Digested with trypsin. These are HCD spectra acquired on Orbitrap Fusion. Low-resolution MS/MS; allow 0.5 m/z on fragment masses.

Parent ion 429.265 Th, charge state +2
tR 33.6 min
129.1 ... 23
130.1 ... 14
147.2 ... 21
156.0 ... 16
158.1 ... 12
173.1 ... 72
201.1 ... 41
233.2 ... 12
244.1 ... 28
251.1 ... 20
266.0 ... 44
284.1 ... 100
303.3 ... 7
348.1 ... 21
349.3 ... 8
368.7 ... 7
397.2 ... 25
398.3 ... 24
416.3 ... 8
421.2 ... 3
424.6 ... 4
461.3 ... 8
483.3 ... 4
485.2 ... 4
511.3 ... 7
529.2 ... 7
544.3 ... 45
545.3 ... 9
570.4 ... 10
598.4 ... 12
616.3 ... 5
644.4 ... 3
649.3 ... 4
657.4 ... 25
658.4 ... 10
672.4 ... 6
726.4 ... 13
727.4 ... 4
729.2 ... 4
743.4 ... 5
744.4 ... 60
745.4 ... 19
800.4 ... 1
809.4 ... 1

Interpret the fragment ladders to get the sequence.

The precursor is at m/z 429.265, its charge is 2+, and its neutral mass is 856.515 Da.

We read the y series from the C-terminus, starting from water plus a proton (19.018):
y1 147.2: +128.2 = K/Q
y2 284.1: +136.9 = H
y3 397.2: +113.1 = L/I
y4 544.3: +147.1 = F
y5 657.4: +113.1 = L/I
y6 744.4: +87.0 = S
Step from the last y ion to MH+: 113.1 = L/I

The b ladder begins at 1.007 (a proton) and is read from the N-terminus:
b2 201.1: +200.1 = tentatively A + E, or C + P, or L/I + S, or T + V, order unknown
b4 461.3: +260.2 = tentatively E + M, or F + L/I, or L/I + M(+15.99), or P + Y, order unknown
Between the last b ion and the whole peptide (MH+ - H2O): 378.2 = unidentified residues

matched_peptide = LSIFIHK; calculated_mass = 856.517 Da. The steps do not tell L from I or K from Q, so the letters chosen there are not shown by the ladders.

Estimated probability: 0.99
Interpreted peaks: [(147.2, "y1"), (284.1, "y2"), (397.2, "y3"), (544.3, "y4"), (657.4, "y5"), (744.4, "y6"), (201.1, "b2"), (461.3, "b4"), (129.1, "y1-H2O"), (266.0, "y2-H2O"), (726.4, "y6-H2O"), (173.1, "a2"), (545.3, "y4 isotope"), (658.4, "y5 isotope"), (745.4, "y6 isotope")]